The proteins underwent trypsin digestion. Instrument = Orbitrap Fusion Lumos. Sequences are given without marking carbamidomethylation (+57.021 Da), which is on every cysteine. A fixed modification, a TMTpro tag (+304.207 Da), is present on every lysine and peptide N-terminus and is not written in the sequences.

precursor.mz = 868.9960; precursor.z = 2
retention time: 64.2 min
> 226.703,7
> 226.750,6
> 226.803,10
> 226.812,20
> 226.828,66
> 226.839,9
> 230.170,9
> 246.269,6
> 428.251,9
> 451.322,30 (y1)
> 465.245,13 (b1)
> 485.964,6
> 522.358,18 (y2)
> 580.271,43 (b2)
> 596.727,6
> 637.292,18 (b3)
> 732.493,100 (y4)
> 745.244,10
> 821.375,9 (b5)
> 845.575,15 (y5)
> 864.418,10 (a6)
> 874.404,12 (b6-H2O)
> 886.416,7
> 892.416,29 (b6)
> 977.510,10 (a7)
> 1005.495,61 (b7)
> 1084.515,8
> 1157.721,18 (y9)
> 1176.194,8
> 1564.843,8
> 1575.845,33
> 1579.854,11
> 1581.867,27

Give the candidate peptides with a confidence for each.
CDGPSALPLAK
Assignment confidence: 0.99
Also possible: none found

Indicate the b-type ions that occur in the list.
b1, b2, b3, b5, b6 and b7.

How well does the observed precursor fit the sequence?
Calculated m/z: 868.9967; error: -0.8 ppm.